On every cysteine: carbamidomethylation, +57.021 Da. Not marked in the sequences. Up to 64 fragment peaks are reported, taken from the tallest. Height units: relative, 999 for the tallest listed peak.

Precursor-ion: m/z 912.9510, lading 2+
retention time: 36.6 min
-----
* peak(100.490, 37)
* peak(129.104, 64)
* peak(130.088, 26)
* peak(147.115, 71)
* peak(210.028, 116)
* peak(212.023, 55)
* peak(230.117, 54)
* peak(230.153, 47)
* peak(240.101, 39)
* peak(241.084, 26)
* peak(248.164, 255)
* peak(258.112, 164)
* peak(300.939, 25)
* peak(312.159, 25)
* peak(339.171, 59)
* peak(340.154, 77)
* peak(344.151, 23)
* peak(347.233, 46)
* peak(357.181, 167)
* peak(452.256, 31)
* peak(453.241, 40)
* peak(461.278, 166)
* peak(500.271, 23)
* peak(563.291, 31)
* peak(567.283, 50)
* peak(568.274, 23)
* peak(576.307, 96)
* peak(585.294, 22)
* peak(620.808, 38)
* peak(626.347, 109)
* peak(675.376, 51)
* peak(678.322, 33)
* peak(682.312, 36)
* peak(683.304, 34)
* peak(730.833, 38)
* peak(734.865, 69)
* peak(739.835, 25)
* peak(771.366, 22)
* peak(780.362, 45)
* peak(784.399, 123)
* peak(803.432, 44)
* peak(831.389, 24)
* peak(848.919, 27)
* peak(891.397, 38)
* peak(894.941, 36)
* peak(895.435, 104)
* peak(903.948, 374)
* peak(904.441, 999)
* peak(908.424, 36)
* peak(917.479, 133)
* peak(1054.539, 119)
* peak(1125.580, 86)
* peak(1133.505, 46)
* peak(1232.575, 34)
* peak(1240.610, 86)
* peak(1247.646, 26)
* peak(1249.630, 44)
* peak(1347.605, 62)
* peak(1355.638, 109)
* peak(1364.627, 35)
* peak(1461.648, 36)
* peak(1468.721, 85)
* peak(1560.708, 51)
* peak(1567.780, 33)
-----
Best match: QEVLDDAHNQVDNVTK, probability 0.99
Mods: none
Calculated mass: 1823.8650 Da
Intensity explained: 88%
Backbone bonds with an ion: 15 of 15
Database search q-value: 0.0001
Species: Carnobacterium maltaromaticum
Measured neutral mass: 1823.887 Da
Order not shown by the fragments: none
Labelled peaks: 129.10: y1-H2O, 130.09: y1-NH3, 147.12: y1, 230.12: a2, 230.15: y2-H2O, 240.10: b2-H2O, 241.08: b2-NH3, 248.16: y2, 258.11: b2, 339.17: b3-H2O, 340.15: b3-NH3, 344.15: LDD internal, 347.23: y3, 357.18: b3, 452.26: b4-H2O, 453.24: b4-NH3, 461.28: y4, 563.29: y10^2+, 567.28: b5-H2O, 568.27: b5-NH3, 576.31: y5, 585.29: b5, 620.81: y11^2+, 675.38: y6, 678.32: y12^2+, 682.31: b6-H2O, 683.30: b6-NH3, 730.83: b13-H2O^2+, 734.87: y13^2+, 739.84: b13^2+, 771.37: b7, 780.36: b14-H2O^2+, 784.40: y14^2+, 803.43: y7, 831.39: b15-NH3^2+, 848.92: y15^2+, 891.40: b8-NH3, 903.95: p-H2O^2+, 904.44: p-NH3^2+, 908.42: b8, 917.48: y8, 1054.54: y9, 1125.58: y10, 1133.51: b10-NH3, 1232.58: b11-NH3, 1240.61: y11, 1347.61: b12-NH3, 1355.64: y12, 1364.63: b12, 1461.65: b13-NH3, 1468.72: y13, 1560.71: b14-NH3, 1567.78: y14

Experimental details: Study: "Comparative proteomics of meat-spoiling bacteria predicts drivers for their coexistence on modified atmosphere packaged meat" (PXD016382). Recorded for this sample: material: bacterial cells; medium: meat simulation medium; time: exponential growth phase. Protease used: trypsin. Fragment spectra were generated by HCD and measured on Q Exactive HF-X.